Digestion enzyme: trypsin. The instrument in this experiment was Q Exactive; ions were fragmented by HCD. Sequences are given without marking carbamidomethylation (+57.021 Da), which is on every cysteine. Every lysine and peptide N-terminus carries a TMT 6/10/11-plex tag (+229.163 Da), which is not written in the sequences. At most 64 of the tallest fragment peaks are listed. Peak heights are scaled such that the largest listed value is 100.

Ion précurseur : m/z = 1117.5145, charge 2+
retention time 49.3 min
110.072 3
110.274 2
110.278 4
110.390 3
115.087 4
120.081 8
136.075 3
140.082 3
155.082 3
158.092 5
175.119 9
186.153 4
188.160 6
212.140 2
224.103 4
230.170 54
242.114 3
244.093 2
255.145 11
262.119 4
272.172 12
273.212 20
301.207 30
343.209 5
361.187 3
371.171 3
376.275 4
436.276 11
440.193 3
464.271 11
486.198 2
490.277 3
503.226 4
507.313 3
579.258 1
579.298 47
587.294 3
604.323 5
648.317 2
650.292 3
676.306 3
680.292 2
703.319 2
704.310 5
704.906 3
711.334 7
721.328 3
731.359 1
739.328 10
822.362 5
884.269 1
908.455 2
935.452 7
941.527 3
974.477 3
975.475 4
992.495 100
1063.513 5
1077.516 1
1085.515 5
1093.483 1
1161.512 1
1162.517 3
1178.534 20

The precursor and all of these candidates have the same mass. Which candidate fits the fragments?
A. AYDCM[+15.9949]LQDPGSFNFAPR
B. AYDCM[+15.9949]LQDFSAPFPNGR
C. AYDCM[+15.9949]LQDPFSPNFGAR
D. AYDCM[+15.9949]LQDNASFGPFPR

A; AYDCM[+15.9949]LQDPGSFNFAPR.

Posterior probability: 99%
Interpreted peaks:
- 175.119: y1
- 272.172: y2
- 343.209: y3
- 490.277: y4
- 604.323: y5
- 992.495: y9
- 301.207: b1
- 464.271: b2
- 579.298: b3
- 739.328: b4
- 158.092: y1-NH3
- 255.145: y2-NH3
- 587.294: y5-NH3
- 974.477: y9-H2O
- 975.475: y9-NH3
- 822.362: b5-CH4SO
- 935.452: b6-CH4SO
- 1063.513: b7-CH4SO
- 1178.534: b8-CH4SO
- 273.212: a1
- 436.276: a2
- 711.334: a4
- 1085.515: precursor-CH4SO²⁺
- 155.082: internal PG
- 224.103: internal PGS-H2O
- 242.114: internal PGS
- 244.093: internal QD
- 262.119: internal FN
- 503.226: internal PGSFN
- 650.292: internal PGSFNF
- 120.081: imm F
- 136.075: imm Y
- 230.170: intact tag